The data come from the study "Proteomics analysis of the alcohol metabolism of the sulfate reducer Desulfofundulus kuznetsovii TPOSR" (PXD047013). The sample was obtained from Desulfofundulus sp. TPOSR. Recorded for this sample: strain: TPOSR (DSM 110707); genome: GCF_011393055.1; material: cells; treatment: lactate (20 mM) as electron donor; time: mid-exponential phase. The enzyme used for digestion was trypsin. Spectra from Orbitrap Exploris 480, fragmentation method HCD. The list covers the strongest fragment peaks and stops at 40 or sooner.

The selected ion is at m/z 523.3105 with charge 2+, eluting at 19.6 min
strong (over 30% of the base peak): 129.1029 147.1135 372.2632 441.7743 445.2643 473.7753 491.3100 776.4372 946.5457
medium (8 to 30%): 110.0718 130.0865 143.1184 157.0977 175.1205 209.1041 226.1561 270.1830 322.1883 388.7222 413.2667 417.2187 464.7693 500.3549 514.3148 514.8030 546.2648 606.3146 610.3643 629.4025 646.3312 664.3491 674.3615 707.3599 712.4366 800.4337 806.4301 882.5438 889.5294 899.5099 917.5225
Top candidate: VGLM[Oxidation]EKPKK
Match confidence: 99%
Runners-up: n/a
Mods: oxidation on M4
Theoretical neutral mass: 1044.6002 Da
Precursor error: +6.0 ppm
Intensity explained: 80%
Cleavages seen: 7 of 8
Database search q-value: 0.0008
Protein: Elongation factor Tu (tuf, A0A1M6M036)
Precursor neutral mass: 1044.606 Da
Peptide ends: one end was not made by the enzyme
Order not fixed by the main ion series: P7-K8
Labelled peaks:
m/z 129.10: a2
m/z 130.09: y1-NH3
m/z 147.11: y1
m/z 157.10: b2
m/z 226.16: internal KP
m/z 270.18: b3
m/z 372.26: y3
m/z 388.72: y6²⁺
m/z 413.27: y7-CH4SO²⁺
m/z 417.22: b4
m/z 441.77: y8-CH4SO²⁺
m/z 445.26: y7²⁺
m/z 464.77: y8-H2O²⁺
m/z 473.78: y8²⁺
m/z 491.31: prec-CH4SO²⁺
m/z 500.35: y4
m/z 546.26: b5
m/z 629.40: y5
m/z 674.36: b6
m/z 712.44: y6-CH4SO
m/z 776.44: y6
m/z 882.54: y8-CH4SO
m/z 889.53: y7
m/z 899.51: b8
m/z 946.55: y8